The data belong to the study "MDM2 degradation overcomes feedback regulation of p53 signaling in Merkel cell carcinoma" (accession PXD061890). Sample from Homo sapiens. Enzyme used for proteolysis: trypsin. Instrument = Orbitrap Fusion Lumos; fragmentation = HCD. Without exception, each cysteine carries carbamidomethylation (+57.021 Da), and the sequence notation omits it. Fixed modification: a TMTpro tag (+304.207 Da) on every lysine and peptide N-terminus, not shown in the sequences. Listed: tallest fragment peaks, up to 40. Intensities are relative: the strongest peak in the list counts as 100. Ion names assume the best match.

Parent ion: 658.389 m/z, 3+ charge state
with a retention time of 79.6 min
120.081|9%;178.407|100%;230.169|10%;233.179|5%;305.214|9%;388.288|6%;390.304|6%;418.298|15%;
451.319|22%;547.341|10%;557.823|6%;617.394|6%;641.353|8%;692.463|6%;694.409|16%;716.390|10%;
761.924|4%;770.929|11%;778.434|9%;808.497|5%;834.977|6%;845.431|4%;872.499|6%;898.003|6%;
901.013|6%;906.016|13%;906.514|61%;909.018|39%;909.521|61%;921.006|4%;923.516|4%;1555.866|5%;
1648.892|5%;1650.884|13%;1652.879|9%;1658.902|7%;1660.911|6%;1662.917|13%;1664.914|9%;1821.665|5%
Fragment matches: [(451.32, "y1"), (692.46, "y3"), (557.82, "y7(2+)"), (1555.87, "y11"), (778.43, "y11(2+)"), (418.30, "b1"), (617.39, "b3"), (390.30, "a1"), (305.21, "tag ion")]
Candidate sequences:
  IQALESALELQK with a sodium ion in place of a proton (+21.982 Da); the site is not settled - 0.35
Neutral mass: 1972.145 Da